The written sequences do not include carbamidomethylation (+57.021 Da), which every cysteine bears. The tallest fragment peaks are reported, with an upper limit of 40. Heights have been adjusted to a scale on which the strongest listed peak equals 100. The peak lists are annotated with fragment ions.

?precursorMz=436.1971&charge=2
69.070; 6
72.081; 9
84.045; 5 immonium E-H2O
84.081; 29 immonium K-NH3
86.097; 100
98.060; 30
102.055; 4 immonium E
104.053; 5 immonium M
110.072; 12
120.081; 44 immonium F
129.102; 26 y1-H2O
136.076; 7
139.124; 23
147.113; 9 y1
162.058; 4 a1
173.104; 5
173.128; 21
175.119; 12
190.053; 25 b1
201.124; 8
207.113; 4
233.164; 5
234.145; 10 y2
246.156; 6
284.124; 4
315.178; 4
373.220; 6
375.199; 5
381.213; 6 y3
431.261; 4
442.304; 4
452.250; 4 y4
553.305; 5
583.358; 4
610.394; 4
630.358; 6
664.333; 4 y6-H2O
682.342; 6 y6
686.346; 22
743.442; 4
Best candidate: [Acetyl]-M[Oxidation]ETAFSK (99%)
Mods: acetylation on the N-terminus and oxidation on M1
Matched intensity: 36%
Backbone bonds with an ion: 5 of 6
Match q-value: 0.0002
Precursor neutral mass: 870.380 Da
Residues whose order the peaks leave open: E2-T3

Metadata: The sample was prepared from Schistosoma mansoni. The sample: material: esophageal fragment; time: adult, 45 days after mouse infection. The sample was digested using trypsin.